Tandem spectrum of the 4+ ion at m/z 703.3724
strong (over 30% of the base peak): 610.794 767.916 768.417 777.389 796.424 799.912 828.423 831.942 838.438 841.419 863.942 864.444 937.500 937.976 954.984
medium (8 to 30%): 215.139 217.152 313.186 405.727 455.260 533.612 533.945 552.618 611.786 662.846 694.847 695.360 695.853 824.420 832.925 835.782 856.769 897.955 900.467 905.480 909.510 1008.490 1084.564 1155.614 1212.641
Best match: LEDGRGPLVFAGPIFM[Oxidation]NHREQALAR
How sure: probable
Elemental formula: C124H196N38O35S
Matched intensity: 62%
Cleavages seen: 7 of 24
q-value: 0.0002
Protein: E3 ubiquitin-protein ligase MYCBP2 (Mycbp2, Q7TPH6)
Residues: 872-896
Residues whose order the peaks leave open: L1-E2, D3-L8, P13-I14, F15-R25
Fragment assignments: 215.139 = a2, 313.186 = internal QAL, 533.612 = y13³⁺, 533.945 = y13³⁺ M+1, 552.618 = y14³⁺, 662.846 = y11-CH4SO²⁺, 694.847 = y11²⁺, 767.916 = y13-CH4SO²⁺, 768.417 = y13-CH4SO²⁺ M+1, 796.424 = y14-CH4SO²⁺, 799.912 = y13²⁺, 828.423 = y14²⁺, 831.942 = y15-CH4SO²⁺, 838.438 = b8, 856.769 = y23³⁺, 863.942 = y15²⁺, 864.444 = y15²⁺ M+1, 909.510 = a9, 937.500 = b9, 1084.564 = b10, 1155.614 = b11, 1212.641 = b12

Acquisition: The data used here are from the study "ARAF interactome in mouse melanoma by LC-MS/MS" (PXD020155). Origin (species): Mus musculus. Conditions of this sample: strain: NRAS-mutated mouse melanoma cells; material: cultured melanoma cells; medium: HAM F-12 with 10% fetal bovine serum; extract: anti-ARAF immunoprecipitation, on-bead tryptic digest. Proteins were cut into peptides with trypsin. Spectra were recorded on Q Exactive HF-X using HCD fragmentation.